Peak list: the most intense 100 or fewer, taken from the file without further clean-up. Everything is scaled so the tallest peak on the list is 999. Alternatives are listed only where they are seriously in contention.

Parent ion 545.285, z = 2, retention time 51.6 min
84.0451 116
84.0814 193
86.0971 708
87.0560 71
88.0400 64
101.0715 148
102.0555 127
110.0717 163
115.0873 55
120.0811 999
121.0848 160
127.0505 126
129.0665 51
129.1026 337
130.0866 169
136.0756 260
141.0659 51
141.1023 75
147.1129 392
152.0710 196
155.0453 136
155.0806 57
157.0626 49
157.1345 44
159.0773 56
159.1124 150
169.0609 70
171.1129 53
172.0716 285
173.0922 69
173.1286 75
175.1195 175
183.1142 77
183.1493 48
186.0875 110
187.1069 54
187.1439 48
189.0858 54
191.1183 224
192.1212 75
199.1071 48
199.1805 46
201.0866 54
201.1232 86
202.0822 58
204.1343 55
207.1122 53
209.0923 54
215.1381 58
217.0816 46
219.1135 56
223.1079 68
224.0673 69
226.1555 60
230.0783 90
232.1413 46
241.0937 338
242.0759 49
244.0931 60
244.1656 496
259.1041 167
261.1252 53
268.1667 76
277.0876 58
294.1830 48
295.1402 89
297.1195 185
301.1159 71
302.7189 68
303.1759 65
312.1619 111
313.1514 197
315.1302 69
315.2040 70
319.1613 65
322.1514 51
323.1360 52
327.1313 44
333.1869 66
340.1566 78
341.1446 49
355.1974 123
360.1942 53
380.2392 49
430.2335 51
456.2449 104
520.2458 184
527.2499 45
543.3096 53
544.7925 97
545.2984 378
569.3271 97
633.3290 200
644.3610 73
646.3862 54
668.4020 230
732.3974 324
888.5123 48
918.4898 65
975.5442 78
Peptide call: GNSVVIM(+15.99)EPK (0.99)
Modifications: oxidation on M7
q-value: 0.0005
From protein: Probable small nuclear ribonucleoprotein G (snr-7, Q9N4G9)
Residues: 64-73
Species: Caenorhabditis elegans
Precursor neutral mass: 1088.555 Da
Stretches of unproven order: G1-N2, M7-E8
Annotation: 84.0451 -> immonium E-18, 84.0814 -> immonium K-17, 86.0971 -> immonium L/I, 87.0560 -> immonium N, 102.0555 -> immonium E, 129.1026 -> y1-18, 130.0866 -> y1-17, 147.1129 -> y1, 155.0453 -> b2-17, 172.0716 -> b2, 226.1555 -> y2-18, 241.0937 -> b3-18, 242.0759 -> b3-17, 244.1656 -> y2, 259.1041 -> b3, 341.1446 -> b4-17, 355.1974 -> y3-18, 360.1942 -> int VIM(+15.99), 456.2449 -> y4-64, 520.2458 -> y4, 569.3271 -> y5-64, 633.3290 -> y5, 668.4020 -> y6-64, 732.3974 -> y6, 918.4898 -> y8
Likely interfering peptide: EGQMTIDAPK (2+), giving 315.1302 -> b3, 315.2040 -> y3, 430.2335 -> y4, 644.3610 -> y6

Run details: Species listed for the study: Caenorhabditis elegans and Homo sapiens. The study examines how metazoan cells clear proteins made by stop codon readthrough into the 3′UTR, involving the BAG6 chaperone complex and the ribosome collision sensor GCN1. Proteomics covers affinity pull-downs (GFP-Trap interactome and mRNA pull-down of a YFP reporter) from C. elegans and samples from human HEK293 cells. Proteins were digested with trypsin. Spectra were acquired by HCD fragmentation; the instrument was Q Exactive HF.